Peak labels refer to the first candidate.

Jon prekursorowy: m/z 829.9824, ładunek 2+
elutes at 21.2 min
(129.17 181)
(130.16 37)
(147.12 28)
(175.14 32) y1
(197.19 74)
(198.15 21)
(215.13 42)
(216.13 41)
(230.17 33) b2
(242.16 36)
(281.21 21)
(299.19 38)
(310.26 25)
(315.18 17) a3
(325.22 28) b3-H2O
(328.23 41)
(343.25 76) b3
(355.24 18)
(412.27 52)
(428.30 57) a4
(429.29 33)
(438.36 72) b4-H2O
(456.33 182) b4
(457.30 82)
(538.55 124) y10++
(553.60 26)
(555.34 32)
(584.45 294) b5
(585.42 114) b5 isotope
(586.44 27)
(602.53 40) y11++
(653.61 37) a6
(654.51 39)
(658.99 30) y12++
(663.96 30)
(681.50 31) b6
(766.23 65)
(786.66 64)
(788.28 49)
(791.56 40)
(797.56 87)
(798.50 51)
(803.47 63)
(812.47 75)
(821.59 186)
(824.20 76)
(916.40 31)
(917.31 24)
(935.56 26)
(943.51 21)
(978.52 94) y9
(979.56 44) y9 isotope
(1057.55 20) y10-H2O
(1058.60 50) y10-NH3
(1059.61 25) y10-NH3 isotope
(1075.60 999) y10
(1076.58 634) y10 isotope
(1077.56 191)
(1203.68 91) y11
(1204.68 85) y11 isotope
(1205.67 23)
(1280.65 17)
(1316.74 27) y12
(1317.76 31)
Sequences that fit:
1. KTLLKPPGYTGNLTR	99%
Chemical formula: C75H127N21O21
Calculated mass: 1657.9515 Da
Intensity explained: 61%
Protein match: G2 and S phase-expressed protein 1 (Gtse1, Q8R080)
Location: 294-308
Protein's organism: Mus musculus
Observed mass: 1657.950 Da
Order not shown by the fragments: K1-T2, P7-T14

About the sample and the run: The sample derives from Mus musculus. Sample conditions: strain: TX1072 female embryonic stem cell line or derived clone; material: embryonic stem cell nuclear extract; extract: anti-FLAG immunoprecipitation, on-bead digest. Digestion enzyme: trypsin. Run on Orbitrap Fusion, fragmented with HCD. MS2 resolution: low (0.5 m/z tolerance).